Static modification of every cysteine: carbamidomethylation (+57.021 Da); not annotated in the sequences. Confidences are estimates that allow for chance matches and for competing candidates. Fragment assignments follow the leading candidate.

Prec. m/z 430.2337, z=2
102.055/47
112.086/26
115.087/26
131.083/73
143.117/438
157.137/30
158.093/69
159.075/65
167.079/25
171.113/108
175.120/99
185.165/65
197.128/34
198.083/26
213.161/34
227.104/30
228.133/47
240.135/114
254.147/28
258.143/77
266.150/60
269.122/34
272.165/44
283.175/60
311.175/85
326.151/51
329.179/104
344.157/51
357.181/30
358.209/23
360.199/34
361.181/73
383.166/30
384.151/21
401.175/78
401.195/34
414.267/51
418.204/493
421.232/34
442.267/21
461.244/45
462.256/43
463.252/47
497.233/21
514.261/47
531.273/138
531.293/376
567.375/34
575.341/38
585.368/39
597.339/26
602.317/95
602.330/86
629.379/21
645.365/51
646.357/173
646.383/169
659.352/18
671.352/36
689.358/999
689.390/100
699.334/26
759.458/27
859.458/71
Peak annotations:
175.12 y1
361.18 y3
418.20 y4
531.29 y5
266.15 y5^2+
602.33 y6
689.36 y7
171.11 b2
258.14 b3
329.18 b4
442.27 b5
158.09 y1-NH3
344.16 y3-NH3
401.18 y4-NH3
514.26 y5-NH3
671.35 y7-H2O
240.14 b3-H2O
311.18 b4-H2O
143.12 a2
414.27 a5
421.23 p-H2O^2+
859.46 p
131.08 SA-CO internal
159.08 SA internal
228.13 LGG internal
254.15 ISA-H2O internal
272.17 ISA internal
357.18 LGGE internal
102.06 immonium E
112.09 immonium R-NH3
Top candidate: GISALGGER
Est. probability: 0.99
Modified residues: none
Molecular formula: C35H62N12O13
Precursor error: -3.6 ppm
Cleavages seen: 6 of 8
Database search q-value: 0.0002
Neutral mass: 858.453 Da
Stretches of unproven order: G1-I2, G7-E8

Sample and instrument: Sample conditions: organism: Mycobacterium bovis BCG; medium: Sauton medium; extract: SDS-PAGE gel band, in-gel trypsin digest. Cleavage enzyme: trypsin. The instrument was TripleTOF 5600.